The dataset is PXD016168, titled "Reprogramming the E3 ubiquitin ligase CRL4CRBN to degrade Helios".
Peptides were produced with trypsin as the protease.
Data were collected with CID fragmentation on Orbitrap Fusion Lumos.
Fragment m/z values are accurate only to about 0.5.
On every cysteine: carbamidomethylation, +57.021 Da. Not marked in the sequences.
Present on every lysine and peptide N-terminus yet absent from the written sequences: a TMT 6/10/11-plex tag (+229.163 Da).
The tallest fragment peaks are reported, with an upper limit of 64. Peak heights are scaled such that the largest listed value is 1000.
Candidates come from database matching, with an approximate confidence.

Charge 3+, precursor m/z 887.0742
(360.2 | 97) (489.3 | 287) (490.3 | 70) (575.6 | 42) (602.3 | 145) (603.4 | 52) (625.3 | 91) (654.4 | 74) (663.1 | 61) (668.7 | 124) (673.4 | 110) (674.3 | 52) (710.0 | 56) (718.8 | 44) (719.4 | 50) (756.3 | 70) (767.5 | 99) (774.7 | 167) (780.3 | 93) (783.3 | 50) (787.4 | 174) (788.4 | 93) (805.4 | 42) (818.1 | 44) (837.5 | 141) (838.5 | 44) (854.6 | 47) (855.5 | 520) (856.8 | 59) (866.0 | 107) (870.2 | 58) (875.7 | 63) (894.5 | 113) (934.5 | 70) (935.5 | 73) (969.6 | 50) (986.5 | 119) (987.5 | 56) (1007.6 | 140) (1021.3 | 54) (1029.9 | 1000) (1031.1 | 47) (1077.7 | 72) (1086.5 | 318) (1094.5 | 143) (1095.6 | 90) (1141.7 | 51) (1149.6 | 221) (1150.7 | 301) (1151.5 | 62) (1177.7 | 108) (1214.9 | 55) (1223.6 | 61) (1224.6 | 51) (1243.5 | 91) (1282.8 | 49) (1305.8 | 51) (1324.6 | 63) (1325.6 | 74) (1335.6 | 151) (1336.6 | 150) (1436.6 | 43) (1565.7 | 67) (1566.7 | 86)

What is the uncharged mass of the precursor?
2658.201 Da, found by subtracting 1.00728 from the m/z and multiplying the difference by 3.

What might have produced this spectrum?
VQADNNDYWTECFNALEQGR, confident

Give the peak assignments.
360.2 y3; 489.3 y4; 490.3 y4 iso1; 602.3 y5; 625.3 b4-H2O; 663.1 y11++; 673.4 y6; 674.3 y6 iso1; 710.0 b10-H2O++; 718.8 b10++; 756.3 y12++; 783.3 b11++; 787.4 y7; 788.4 y7 iso1; 837.5 y13++; 934.5 y8; 986.5 b7; 987.5 b7 iso1; 1029.9 b15++; 1094.5 y9; 1095.6 y9 iso1; 1141.7 b17-H2O++; 1149.6 b8; 1150.7 b17++; 1223.6 y10; 1224.6 y10 iso1; 1243.5 b19++; 1324.6 y11; 1335.6 b9; 1336.6 b9 iso1; 1436.6 b10; 1565.7 b11

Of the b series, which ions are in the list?
b7, b8, b9, b10, b11, b15, b17 and b19.

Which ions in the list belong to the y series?
y3, y4, y5, y6, y7, y8, y9, y10, y11, y12 and y13.